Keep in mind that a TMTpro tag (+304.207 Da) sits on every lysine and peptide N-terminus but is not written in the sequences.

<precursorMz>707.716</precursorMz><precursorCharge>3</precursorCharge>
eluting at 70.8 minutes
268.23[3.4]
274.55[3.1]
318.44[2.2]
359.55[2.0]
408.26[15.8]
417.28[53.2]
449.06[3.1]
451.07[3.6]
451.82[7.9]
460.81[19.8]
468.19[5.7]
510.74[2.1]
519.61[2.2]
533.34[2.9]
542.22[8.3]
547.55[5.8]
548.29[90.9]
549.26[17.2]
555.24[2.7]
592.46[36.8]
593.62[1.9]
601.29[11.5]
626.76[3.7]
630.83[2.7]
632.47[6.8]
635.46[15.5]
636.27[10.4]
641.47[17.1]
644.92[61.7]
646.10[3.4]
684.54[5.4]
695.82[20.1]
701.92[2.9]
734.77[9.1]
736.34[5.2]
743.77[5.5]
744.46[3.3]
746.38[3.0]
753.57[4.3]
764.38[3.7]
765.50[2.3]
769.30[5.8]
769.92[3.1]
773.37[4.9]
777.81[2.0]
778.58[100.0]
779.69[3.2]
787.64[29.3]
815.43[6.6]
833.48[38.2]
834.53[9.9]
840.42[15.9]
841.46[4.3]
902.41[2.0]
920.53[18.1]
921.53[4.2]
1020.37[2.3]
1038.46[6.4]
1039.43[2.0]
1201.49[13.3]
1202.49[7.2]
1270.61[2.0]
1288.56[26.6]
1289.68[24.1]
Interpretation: YSPTSPTYSPTSPK
Chance of being right: 0.99
Chemical formula: C84[13C]14H151N17[15N]4O30; Monoisotopic mass: 2120.1287 Da; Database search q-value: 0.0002; Organism: Mus musculus; Precursor neutral mass: 2120.126 Da; Order taken from the database: P3-S5, P6-T7, P13-K14
Peak annotations:
mz,ion
778.58,b12-H2O++
548.29,y2+
644.92,b9++
417.28,y5++
833.48,y5+
592.46,b8-H2O++ or y8++
787.64,b12++
1288.56,b9+
1289.68,b9+ 13C
460.81,y6++
920.53,y6+
549.26,y2+ 13C
641.47,y9++
840.42,b5+
635.46,y3+
1201.49,b8+
601.29,b8++
834.53,y5+ 13C
542.22,y7++
1202.49,b8+ 13C
815.43,y5-H2O+
1038.46,b7+
468.19,b1+
743.77,b11++
736.34,y4+
841.46,b5+ 13C
921.53,y6+ 13C
555.24,b2+
510.74,b7-H2O++
1039.43,b7+ 13C
902.41,y6-H2O+
1270.61,b9-H2O+

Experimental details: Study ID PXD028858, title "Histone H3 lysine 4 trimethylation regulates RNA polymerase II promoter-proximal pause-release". In terms of species, the sample is from Mus musculus. Conditions of this sample: strain: E14 embryonic stem cells, DPY30-mAID; material: cells; extract: immunoprecipitate; mixed conditions: vehicle (DMSO) 0 h and auxin 8 h; anti-RNA polymerase II and IgG control pull-downs. Protein digestion was performed with trypsin. Instrument and fragmentation method: Orbitrap Fusion Lumos, CID. Fragment tolerance: 0.5 m/z.